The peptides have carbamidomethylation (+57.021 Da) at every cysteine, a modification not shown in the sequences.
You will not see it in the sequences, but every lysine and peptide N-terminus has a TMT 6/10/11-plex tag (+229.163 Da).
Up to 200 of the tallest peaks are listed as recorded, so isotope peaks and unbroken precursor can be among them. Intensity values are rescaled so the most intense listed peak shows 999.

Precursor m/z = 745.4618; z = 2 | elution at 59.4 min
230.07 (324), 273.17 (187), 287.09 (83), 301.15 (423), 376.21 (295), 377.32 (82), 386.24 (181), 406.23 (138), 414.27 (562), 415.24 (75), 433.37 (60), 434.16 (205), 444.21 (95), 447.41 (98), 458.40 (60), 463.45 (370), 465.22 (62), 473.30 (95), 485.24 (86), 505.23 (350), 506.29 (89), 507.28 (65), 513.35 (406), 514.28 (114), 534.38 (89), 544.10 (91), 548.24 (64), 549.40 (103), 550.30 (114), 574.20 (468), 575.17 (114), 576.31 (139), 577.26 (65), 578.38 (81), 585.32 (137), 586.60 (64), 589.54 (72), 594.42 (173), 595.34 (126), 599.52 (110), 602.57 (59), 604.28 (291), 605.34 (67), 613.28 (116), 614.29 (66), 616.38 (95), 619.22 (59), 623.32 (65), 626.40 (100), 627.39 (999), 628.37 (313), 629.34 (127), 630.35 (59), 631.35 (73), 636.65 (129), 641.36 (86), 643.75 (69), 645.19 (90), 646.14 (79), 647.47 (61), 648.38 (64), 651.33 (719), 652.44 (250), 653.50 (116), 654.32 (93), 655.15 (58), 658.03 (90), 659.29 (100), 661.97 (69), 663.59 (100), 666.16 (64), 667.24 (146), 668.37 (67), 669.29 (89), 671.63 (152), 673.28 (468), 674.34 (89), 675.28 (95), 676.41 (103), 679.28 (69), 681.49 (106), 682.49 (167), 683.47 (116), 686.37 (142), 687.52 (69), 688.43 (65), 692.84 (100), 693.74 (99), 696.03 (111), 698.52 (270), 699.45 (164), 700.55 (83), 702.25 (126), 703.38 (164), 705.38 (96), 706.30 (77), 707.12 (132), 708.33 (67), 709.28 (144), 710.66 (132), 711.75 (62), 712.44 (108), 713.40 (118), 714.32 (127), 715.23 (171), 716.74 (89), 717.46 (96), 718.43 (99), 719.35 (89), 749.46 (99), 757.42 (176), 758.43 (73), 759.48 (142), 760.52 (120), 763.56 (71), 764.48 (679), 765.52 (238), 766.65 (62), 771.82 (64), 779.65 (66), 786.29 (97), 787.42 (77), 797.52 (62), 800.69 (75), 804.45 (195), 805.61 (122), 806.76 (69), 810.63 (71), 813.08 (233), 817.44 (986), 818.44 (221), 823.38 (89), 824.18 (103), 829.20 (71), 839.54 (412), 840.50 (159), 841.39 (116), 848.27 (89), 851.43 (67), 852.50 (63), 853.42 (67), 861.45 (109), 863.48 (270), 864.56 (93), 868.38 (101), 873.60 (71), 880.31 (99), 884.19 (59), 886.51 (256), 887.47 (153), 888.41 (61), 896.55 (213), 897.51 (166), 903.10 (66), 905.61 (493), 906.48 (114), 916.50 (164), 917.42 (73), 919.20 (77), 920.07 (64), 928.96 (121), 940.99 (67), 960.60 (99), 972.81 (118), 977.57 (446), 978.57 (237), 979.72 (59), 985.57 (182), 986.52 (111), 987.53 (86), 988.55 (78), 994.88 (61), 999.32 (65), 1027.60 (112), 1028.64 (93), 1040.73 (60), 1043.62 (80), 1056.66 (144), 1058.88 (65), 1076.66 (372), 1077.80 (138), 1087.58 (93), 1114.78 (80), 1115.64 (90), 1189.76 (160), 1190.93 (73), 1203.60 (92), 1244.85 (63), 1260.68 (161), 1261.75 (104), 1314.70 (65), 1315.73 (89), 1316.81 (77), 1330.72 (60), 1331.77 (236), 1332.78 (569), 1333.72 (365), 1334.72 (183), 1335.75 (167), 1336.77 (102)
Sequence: AIVNVIGMSK (99%)
PTMs: only the fixed ones; Molecular formula: C61[13C]8H122N14[15N]2O17S; Theoretical neutral mass: 1488.9104 Da; Error: -0.9 ppm; Share of listed intensity explained: 30%; Bond coverage: 9 of 9; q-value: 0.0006; Precursor neutral mass: 1488.909 Da
Peak identities: 376.21 is y1 | 463.45 is y2 | 594.42 is y3 | 651.33 is y4 | 764.48 is y5 | 863.48 is y6 | 977.57 is y7 | 1076.66 is y8 | 1189.76 is y9 | 301.15 is b1 | 414.27 is b2 | 513.35 is b3 | 627.39 is b4 | 839.54 is b6 | 896.55 is b7 | 1027.60 is b8 | 576.31 is y3-H2O | 273.17 is a1 | 386.24 is a2 | 377.32 is y1 13C | 415.24 is b2 13C | 514.28 is b3 13C | 628.37 is b4 13C | 652.44 is y4 13C | 765.52 is y5 13C | 840.50 is b6 13C | 864.56 is y6 13C | 978.57 is y7 13C | 1028.64 is b8 13C | 1077.80 is y8 13C | 1190.93 is y9 13C

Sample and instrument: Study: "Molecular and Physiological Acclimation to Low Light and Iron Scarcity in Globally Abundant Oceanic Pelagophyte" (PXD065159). In terms of species, the sample is from Pelagomonas calceolata. Conditions of this sample: strain: CCMP1756; material: cells; medium: Aquil synthetic seawater; mixed conditions: iron replete, deplete and resupply at high and low light, day and night, plus pooled reference; fraction: 4. Protease used: trypsin. The measurements used LTQ Orbitrap Velos as the mass spectrometer and CID for fragmentation. Expect fragment mass errors of up to 0.5 m/z.